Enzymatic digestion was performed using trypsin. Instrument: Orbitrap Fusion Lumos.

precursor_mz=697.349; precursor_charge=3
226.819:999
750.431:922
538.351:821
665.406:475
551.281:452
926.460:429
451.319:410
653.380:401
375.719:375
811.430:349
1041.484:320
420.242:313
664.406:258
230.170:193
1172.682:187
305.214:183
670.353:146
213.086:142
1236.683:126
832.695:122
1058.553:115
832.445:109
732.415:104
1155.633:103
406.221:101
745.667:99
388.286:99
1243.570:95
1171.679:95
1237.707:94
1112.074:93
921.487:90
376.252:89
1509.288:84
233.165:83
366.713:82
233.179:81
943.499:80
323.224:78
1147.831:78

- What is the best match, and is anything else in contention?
  (tmtpro)-DMFLDDQGNPDSK(tmtpro), high

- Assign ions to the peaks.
  451.319 is y1, 538.351 is y2, 653.380 is y3, 750.431 is y4, 375.719 is y4^2, 921.487 is y6, 420.242 is b1, 551.281 is b2, 811.430 is b4, 926.460 is b5, 1041.484 is b6, 732.415 is y4-H2O, 366.713 is y4-H2O^2, 670.353 is a3, 213.086 is internal-PD, 305.214 is tag ion

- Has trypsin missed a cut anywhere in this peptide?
  The peptide contains none.

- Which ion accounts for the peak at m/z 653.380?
  At m/z 653.380 the ion is y3, which denotes the last 3 residues (DSK), charge 1+.